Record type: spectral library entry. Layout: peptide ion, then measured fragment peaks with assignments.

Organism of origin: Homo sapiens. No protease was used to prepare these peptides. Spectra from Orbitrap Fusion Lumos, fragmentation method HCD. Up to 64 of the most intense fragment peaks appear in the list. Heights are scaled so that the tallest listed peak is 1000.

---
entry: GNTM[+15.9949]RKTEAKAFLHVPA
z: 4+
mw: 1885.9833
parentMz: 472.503
x: [110.071, 120.081, 127.050, 129.102, 136.076, 155.045, 172.071, 178.256, 178.266, 187.107, 227.175, 247.128, 260.160, 286.174, 350.218, 398.217, 403.202, 451.244, 454.276, 467.720, 468.254, 469.255, 498.269, 503.947, 507.603, 507.941, 510.271, 513.279, 513.613, 519.275, 519.606, 519.939, 522.932, 525.279, 528.608, 528.939, 534.611, 536.969, 537.305, 546.303, 546.636, 552.629, 558.302, 567.288, 567.635, 567.968, 568.296, 597.352, 668.386, 676.343, 683.880, 700.887, 704.348, 715.879, 732.884, 755.920, 759.910, 760.908, 765.417, 769.414, 769.914, 787.415, 801.414, 801.914]
relInt: [26, 43, 38, 92, 23, 22, 39, 261, 23, 1000, 20, 23, 27, 25, 24, 21, 23, 22, 20, 22, 17, 20, 21, 67, 33, 33, 38, 100, 103, 18, 65, 79, 23, 306, 54, 63, 432, 37, 41, 19, 31, 28, 103, 24, 67, 93, 51, 19, 30, 18, 25, 26, 19, 33, 55, 23, 19, 26, 19, 72, 78, 35, 105, 113]
label: ["H immonium", "F immonium", null, null, null, "b(2)-NH3", "b(2)", null, null, "y(2)", null, null, null, "y(3)", "LHV internal", "FLH internal", "b(7) 2+", null, null, "b(8) 2+", null, "AFLH internal", null, null, null, null, null, null, null, null, null, null, null, null, null, null, "b(14) 3+", null, null, null, null, null, null, "b(10) 2+", "b(15) 3+", "b(15) 3+ 13C", null, null, null, "b(12) 2+", null, null, "b(6)", null, "b(13) 2+", null, null, null, null, null, null, null, "b(14) 2+", "b(14) 2+ 13C"]
Conf.: 99%

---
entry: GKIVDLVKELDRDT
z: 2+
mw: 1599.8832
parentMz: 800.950
x: [110.071, 120.080, 129.102, 136.075, 138.055, 159.092, 178.246, 178.254, 178.264, 178.271, 186.123, 204.086, 213.123, 281.197, 285.191, 299.207, 328.185, 370.280, 391.192, 398.275, 414.235, 441.270, 467.296, 495.293, 506.220, 513.302, 598.391, 602.315, 619.304, 626.387, 651.848, 683.905, 697.456, 708.390, 725.454, 740.439, 740.783, 741.420, 748.346, 750.426, 769.397, 769.949, 772.438, 778.136, 791.946, 796.713, 814.432, 822.405, 853.549, 868.460, 876.441, 945.469, 963.612, 975.509, 977.102, 981.547, 982.597, 1088.594, 1186.595, 1203.620, 1210.707, 1302.689, 1388.717, 1415.776]
relInt: [36, 84, 272, 154, 36, 55, 44, 1000, 397, 43, 398, 36, 109, 183, 44, 287, 91, 101, 197, 172, 39, 43, 38, 41, 72, 218, 39, 53, 142, 147, 210, 48, 49, 347, 194, 67, 53, 157, 321, 127, 54, 110, 42, 43, 187, 38, 36, 39, 44, 49, 632, 35, 45, 472, 70, 37, 53, 376, 59, 712, 83, 608, 83, 138]
label: [null, null, null, null, null, null, null, null, null, null, "b(2)", null, null, "b(3)-H2O", null, "b(3)", "IVD internal", "a(4)", "y(3)", "b(4)", null, "IVDL internal", null, "b(5)-H2O", "y(4)", "b(5)", "a(6)", "y(10) 2+", "y(5)", "b(6)", "y(11) 2+", "b(12) 2+", "a(7)", "y(12) 2+", "b(7)", null, null, "b(13) 2+", "y(6)", null, null, null, "y(13) 2+", null, "precursor-H2O 2+", null, null, null, "b(8)", null, "y(7)", null, null, "y(8)", null, null, "b(9)", "y(9)", "y(10)-NH3", "y(10)", "b(11)", "y(11)", null, "y(12)"]
Conf.: 99%

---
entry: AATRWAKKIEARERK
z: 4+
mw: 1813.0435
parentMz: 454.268
x: [115.086, 129.102, 143.081, 173.128, 178.245, 178.254, 178.264, 178.270, 183.149, 204.048, 266.153, 315.180, 321.688, 330.200, 338.202, 386.908, 387.216, 394.721, 400.230, 417.991, 422.243, 422.495, 436.508, 436.759, 442.751, 445.510, 449.766, 450.014, 450.263, 451.264, 457.272, 464.520, 464.770, 506.797, 509.623, 513.815, 515.310, 515.632, 528.290, 533.302, 538.977, 543.319, 550.830, 552.322, 557.996, 562.656, 567.331, 569.995, 576.001, 578.335, 579.361, 581.675, 586.310, 613.356, 614.876, 619.360, 627.829, 629.351, 643.368, 657.345, 674.374, 707.918, 714.406, 785.442]
relInt: [176, 468, 104, 30, 57, 1000, 519, 64, 48, 58, 116, 29, 36, 386, 28, 31, 80, 50, 58, 47, 330, 256, 69, 49, 30, 31, 186, 284, 281, 374, 43, 28, 38, 44, 30, 27, 465, 155, 37, 40, 243, 38, 27, 132, 633, 148, 32, 27, 138, 147, 146, 642, 66, 30, 42, 36, 42, 46, 61, 128, 35, 40, 42, 137]
label: ["a(2)", "y(1)-H2O", "b(2)", null, null, null, null, null, null, null, null, null, "y(5)-NH3 2+", "y(5) 2+", null, null, null, "y(6) 2+", "b(4)", null, null, null, "y(14) 4+", "y(14) 4+ 13C", "y(7)-NH3 2+", null, "precursor-H2O 4+", "precursor-NH3 4+", "precursor-NH3 4+ 13C", "y(7) 2+", "b(8) 2+", null, null, "y(8)-NH3 2+", null, "b(9) 2+", "y(8) 2+", null, null, null, null, null, null, null, "y(13) 3+", null, null, null, null, "b(10) 2+", "y(9) 2+", "y(14) 3+", "b(5)", null, "y(10) 2+", null, null, "a(6)", null, "b(6)", null, "y(11) 2+", null, "b(7)"]
Conf.: 99%

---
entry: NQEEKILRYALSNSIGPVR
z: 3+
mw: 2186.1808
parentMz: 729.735
x: [120.081, 129.102, 132.077, 136.075, 168.069, 175.119, 178.256, 178.266, 178.270, 215.139, 226.082, 243.108, 314.171, 320.090, 372.151, 413.239, 428.260, 501.193, 541.345, 563.298, 623.328, 628.374, 649.037, 666.873, 680.376, 685.715, 686.043, 691.717, 694.275, 695.043, 695.381, 699.047, 708.353, 712.278, 715.379, 718.054, 718.388, 721.253, 723.415, 723.730, 724.060, 742.430, 754.383, 779.957, 780.461, 783.907, 784.147, 812.827, 824.428, 829.451, 840.041, 844.005, 880.638, 900.022, 908.525, 909.028, 942.536, 964.044, 973.046, 1013.579, 1042.571, 1139.625, 1143.544, 1176.638]
relInt: [47, 71, 62, 56, 14, 27, 1000, 71, 35, 12, 56, 96, 14, 12, 44, 14, 76, 13, 37, 11, 25, 41, 19, 46, 45, 38, 75, 25, 25, 49, 73, 13, 25, 13, 12, 83, 147, 12, 100, 36, 243, 42, 24, 91, 108, 13, 11, 11, 12, 121, 12, 117, 11, 12, 138, 186, 66, 33, 328, 18, 27, 11, 24, 14]
label: [null, null, null, "Y immonium", null, "y(1)", null, null, null, null, "b(2)-NH3", "b(2)", null, null, "b(3)", null, "y(4)", "b(4)", "y(5)", null, "b(10) 2+", "y(6)", "y(17) 3+", "y(12) 2+", null, null, null, "y(18) 3+", null, null, null, null, null, null, null, null, null, null, "y(13) 2+", "precursor-H2O 3+", "precursor-NH3 3+", null, null, "y(14) 2+", "y(14) 2+ 13C", null, null, null, null, "y(8)", null, "y(15) 2+", null, null, "y(16) 2+", "y(16) 2+ 13C", "y(9)", "y(17)-H2O 2+", "y(17) 2+", "y(10)", null, null, null, "y(11)"]
Conf.: 99%

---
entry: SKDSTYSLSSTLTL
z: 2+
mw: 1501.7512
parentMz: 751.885
x: [120.081, 129.102, 130.065, 132.102, 133.065, 133.086, 136.075, 139.112, 155.070, 168.069, 171.076, 173.128, 178.252, 178.262, 187.144, 190.050, 197.128, 201.123, 215.139, 216.133, 233.149, 258.108, 284.160, 328.223, 331.161, 371.192, 389.203, 418.193, 485.230, 490.251, 519.238, 552.255, 561.257, 570.264, 603.334, 664.296, 668.325, 682.304, 686.332, 742.874, 746.053, 769.335, 774.389, 781.427, 854.426, 864.416, 882.418, 951.445, 966.512, 969.448, 1020.462, 1038.474, 1052.482, 1056.480, 1121.510, 1129.537, 1139.520, 1157.532, 1234.599, 1235.585, 1252.603, 1270.616, 1353.670, 1371.675]
relInt: [83, 230, 33, 76, 53, 84, 242, 74, 31, 32, 41, 36, 627, 1000, 125, 33, 34, 46, 190, 57, 586, 53, 19, 55, 41, 38, 37, 34, 35, 43, 35, 19, 64, 34, 45, 44, 19, 86, 57, 69, 38, 73, 28, 31, 39, 38, 128, 39, 39, 112, 29, 68, 32, 71, 122, 30, 208, 209, 40, 35, 146, 179, 28, 32]
label: [null, null, null, "y(1)", null, null, "Y immonium", null, null, null, null, "SL-CO internal", null, null, null, null, null, "SL internal", "y(2)-H2O", "b(2)", "y(2)", null, null, "y(3)-H2O", "b(3)", null, "LSST internal", "b(4)", "b(9) 2+", null, "b(5)", null, null, "b(11)-H2O 2+", "y(6)-H2O", "b(6)-H2O", null, "b(6)", "b(13) 2+", "precursor-H2O 2+", null, "b(7)", null, null, "a(8)", "b(8)-H2O", "b(8)", "b(9)-H2O", "y(9)-H2O", "b(9)", null, "b(10)-H2O", null, "b(10)", null, "a(11)", "b(11)-H2O", "b(11)", null, null, "b(12)-H2O", "b(12)", null, "b(13)"]
Conf.: 99%

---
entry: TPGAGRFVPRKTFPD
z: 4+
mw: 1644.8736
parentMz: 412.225
x: [120.081, 127.086, 153.102, 155.081, 171.113, 178.250, 178.260, 184.073, 199.107, 231.097, 271.153, 322.442, 322.692, 329.194, 343.192, 346.705, 346.956, 353.704, 353.954, 382.711, 386.963, 387.213, 394.280, 397.236, 414.911, 423.912, 424.244, 429.586, 432.915, 438.918, 461.938, 464.591, 471.269, 477.268, 483.264, 509.611, 509.944, 515.615, 566.839, 573.336, 575.334, 580.837, 584.341, 587.336, 588.327, 595.350, 600.345, 600.839, 609.348, 621.862, 630.369, 634.873, 635.365, 635.862, 643.877, 648.869, 649.364, 657.874, 666.878, 695.879, 715.394, 715.885, 724.393, 860.462]
relInt: [95, 44, 42, 44, 171, 61, 543, 40, 55, 1000, 40, 77, 54, 60, 65, 321, 194, 110, 86, 55, 468, 322, 257, 63, 58, 52, 82, 647, 51, 490, 246, 42, 163, 86, 458, 50, 81, 652, 51, 57, 76, 57, 64, 115, 42, 431, 41, 41, 691, 91, 58, 40, 74, 156, 645, 54, 55, 566, 56, 55, 69, 105, 396, 54]
label: ["F immonium", null, null, null, "a(2)", null, null, null, "b(2)", "y(2)", null, null, null, null, null, null, null, null, null, null, "y(14) 4+", "y(14) 4+ 13C", null, null, null, null, null, null, null, null, null, null, null, null, "y(13) 3+", null, null, "y(14) 3+", null, null, "b(11)-H2O 2+", null, "b(11) 2+", null, null, null, null, null, null, null, "PRKTF internal", null, null, null, null, null, null, null, null, "y(12) 2+", "y(13)-H2O 2+", "y(13)-NH3 2+", "y(13) 2+", "y(7)"]
Conf.: 99%